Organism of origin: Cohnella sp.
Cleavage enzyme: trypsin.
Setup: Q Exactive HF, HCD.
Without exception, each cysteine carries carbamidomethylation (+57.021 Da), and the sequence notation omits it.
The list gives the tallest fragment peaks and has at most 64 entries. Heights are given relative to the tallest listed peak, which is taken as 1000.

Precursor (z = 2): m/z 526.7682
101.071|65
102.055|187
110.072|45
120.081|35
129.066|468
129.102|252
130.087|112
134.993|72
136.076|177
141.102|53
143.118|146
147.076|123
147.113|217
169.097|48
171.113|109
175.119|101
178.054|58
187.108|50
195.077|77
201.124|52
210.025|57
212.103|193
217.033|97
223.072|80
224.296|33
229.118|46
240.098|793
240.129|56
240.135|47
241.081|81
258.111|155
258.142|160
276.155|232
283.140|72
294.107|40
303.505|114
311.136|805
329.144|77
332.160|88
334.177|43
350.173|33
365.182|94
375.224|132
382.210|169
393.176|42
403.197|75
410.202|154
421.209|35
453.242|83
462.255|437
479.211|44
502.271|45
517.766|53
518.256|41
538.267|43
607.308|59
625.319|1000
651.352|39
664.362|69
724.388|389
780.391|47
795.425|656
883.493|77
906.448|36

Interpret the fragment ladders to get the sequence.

Neutral precursor mass: 1051.522 Da, from m/z 526.7682 at charge 2+.

We read the y series from the C-terminus, starting from water plus a proton (19.018):
y1 147.113: +128.095 = K
y2 276.155: +129.042 = E
y3 375.224: +99.069 = V
y4 462.255: +87.031 = S
y5 625.319: +163.064 = Y
y6 724.388: +99.069 = V
y7 795.425: +71.037 = A
Gap from the last y ion to MH+: 257.10 = a gap consistent with A + W, or E + Q

We read the b series from the N-terminus, starting from a proton (1.007):
b2 258.111: +257.104 = a gap consistent with A + W, or E + Q
b3 329.144: +71.033 = A

Together the steps give [257.104 Da]AVYSVEK, with each open stretch written as its mass.

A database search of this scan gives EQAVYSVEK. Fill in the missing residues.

EQ weighs 257.101, for the gap of 257.104.
The whole peptide comes to 1051.519 Da, against 1051.522 measured.

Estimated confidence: almost certain
Marked peaks: 147.113 is y1 | 276.155 is y2 | 375.224 is y3 | 462.255 is y4 | 625.319 is y5 | 724.388 is y6 | 795.425 is y7 | 258.111 is b2 | 329.144 is b3 | 129.102 is y1-H2O | 130.087 is y1-NH3 | 258.142 is y2-H2O | 607.308 is y5-H2O | 906.448 is y8-NH3 | 453.242 is y8-H2O++ | 240.098 is b2-H2O | 241.081 is b2-NH3 | 311.136 is b3-H2O | 410.202 is b4-H2O | 102.055 is a1 | 517.766 is prec-H2O++ | 518.256 is prec-NH3++ | 143.118 is internal AV-CO | 169.097 is internal SV-H2O | 171.113 is internal AV | 187.108 is internal SV | 201.124 is internal VE-CO | 229.118 is internal VE | 332.160 is internal VYS-H2O | 334.177 is internal AVY | 350.173 is internal VYS | 421.209 is internal AVYS | 479.211 is internal YSVE | 101.071 is imm. Q | 136.076 is imm. Y